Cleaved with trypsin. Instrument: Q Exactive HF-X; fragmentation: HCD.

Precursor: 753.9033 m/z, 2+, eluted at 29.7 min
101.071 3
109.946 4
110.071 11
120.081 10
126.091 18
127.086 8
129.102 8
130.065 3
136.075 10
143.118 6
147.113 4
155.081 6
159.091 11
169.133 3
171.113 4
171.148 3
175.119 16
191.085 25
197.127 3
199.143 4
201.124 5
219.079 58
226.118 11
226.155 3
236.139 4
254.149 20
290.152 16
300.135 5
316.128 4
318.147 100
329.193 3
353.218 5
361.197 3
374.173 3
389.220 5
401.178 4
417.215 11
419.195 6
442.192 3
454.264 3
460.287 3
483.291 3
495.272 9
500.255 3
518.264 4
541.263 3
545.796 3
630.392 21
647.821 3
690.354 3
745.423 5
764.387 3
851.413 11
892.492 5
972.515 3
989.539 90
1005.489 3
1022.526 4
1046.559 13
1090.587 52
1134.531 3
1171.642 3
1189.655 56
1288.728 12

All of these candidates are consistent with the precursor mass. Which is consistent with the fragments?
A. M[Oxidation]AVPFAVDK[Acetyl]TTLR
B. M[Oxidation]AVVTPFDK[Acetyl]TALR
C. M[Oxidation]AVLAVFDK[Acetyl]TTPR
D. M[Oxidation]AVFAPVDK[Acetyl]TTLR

Choice B, M[Oxidation]AVVTPFDK[Acetyl]TALR. b and y ions matched in the spectrum: 5 for A, 15 for B, 5 for C and 5 for D.

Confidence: secure, 99%
Assigned peaks:
175.119  y1
460.287  y4
630.392  y5
745.423  y6
892.492  y7
989.539  y8
495.272  y8++
1090.587  y9
545.796  y9++
1189.655  y10
1288.728  y11
219.079  b2
318.147  b3
417.215  b4
518.264  b5
972.515  y8-NH3
1171.642  y10-H2O
155.081  b2-CH4SO
254.149  b3-CH4SO
300.135  b3-H2O
353.218  b4-CH4SO
454.264  b5-CH4SO
500.255  b5-H2O
191.085  a2
290.152  a3
389.220  a4
171.113  int(AV)
171.148  int(VV-CO)
199.143  int(VV)
201.124  int(VT)
120.081  F immonium
126.091  K(ac)-NH3 immonium
143.118  K(ac) immonium